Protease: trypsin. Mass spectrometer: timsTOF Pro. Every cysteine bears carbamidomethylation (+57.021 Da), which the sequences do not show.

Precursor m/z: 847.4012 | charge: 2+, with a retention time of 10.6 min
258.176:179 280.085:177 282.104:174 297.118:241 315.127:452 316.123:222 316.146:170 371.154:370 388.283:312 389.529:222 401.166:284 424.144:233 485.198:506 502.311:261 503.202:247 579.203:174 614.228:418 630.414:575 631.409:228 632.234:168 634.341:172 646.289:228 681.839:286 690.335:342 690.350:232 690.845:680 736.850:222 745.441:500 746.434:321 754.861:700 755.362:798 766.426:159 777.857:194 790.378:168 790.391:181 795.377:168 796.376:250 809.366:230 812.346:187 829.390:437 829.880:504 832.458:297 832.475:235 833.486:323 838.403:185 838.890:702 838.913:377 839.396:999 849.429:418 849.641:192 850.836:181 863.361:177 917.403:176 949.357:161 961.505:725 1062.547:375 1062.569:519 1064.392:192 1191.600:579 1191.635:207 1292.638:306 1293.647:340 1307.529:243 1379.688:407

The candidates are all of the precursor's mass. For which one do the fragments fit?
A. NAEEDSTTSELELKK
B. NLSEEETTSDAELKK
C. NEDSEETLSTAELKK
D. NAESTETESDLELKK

D; NAESTETESDLELKK. Matched b and y ions stand at 7 for A, 2 for B, 1 for C and 15 for D.

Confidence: very strong
Ion assignments:
388.283  y3+ +LKK
630.414  y5+ +LE
745.441  y6+ +D
832.475  y7+ +S
961.505  y8+ +E
1062.569  y9+ +T
1191.600  y10+ +E
1292.638  y11+ +T
1379.688  y12+ +S
690.350  y12++
754.861  y13++ +E
790.391  y14++ +A
315.127  b3+ +NAE
503.202  b5+ +ST
949.357  b9+
1064.392  b10+ +D
258.176  y2-NH3+
681.839  y12-NH3++
297.118  b3-H2O+
485.198  b5-H2O+
614.228  b6-H2O+
838.403  parent-H2O++
838.890  parent-NH3++
316.146  internal-SDL
755.362  y13++ isotope
839.396  parent-NH3++ isotope
1293.647  y11+ isotope